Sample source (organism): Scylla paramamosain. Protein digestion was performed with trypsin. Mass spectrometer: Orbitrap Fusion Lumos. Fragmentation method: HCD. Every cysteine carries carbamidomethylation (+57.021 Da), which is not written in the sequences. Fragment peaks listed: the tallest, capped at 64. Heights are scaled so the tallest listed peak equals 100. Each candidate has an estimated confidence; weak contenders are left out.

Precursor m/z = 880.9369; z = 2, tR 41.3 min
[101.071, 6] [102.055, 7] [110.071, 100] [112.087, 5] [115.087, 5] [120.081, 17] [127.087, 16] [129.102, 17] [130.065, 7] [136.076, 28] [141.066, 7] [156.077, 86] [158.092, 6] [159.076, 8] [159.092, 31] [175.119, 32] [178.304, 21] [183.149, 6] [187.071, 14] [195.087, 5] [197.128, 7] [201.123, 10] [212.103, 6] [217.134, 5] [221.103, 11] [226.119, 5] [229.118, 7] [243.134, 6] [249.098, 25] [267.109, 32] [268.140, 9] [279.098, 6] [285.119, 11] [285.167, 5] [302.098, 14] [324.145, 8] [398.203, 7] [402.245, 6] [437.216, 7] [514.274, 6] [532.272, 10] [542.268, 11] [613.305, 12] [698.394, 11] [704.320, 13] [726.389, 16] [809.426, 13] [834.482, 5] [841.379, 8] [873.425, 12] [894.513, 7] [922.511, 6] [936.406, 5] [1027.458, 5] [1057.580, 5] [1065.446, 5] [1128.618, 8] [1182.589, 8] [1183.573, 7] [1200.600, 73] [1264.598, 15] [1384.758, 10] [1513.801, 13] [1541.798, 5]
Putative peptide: QRQEALM(+15.99)LYDVLEH, probability 99%
Mods: oxidation on M7 | Elemental formula: C76H121N21O25S | Mass error: +1.7 ppm | Specificity: one end was not made by the enzyme | Order taken from the database: Q1-R2, Q3-E4, L8-D10
Assigned peaks:
mz,ion
110.071,imm. H
156.077,y1
1200.600,b10-64
267.109,y2-18
136.076,imm. Y
726.389,b6
1264.598,b10
809.426,b7-64
873.425,b7
613.305,b5
698.394,a6
285.119,y2
542.268,b4
268.140,b2-17
437.216,b7^2+
398.203,y3
102.055,imm. E
922.511,b8-64
101.071,a1
514.274,a4
1541.798,b13-64
285.167,b2
112.087,imm. R-17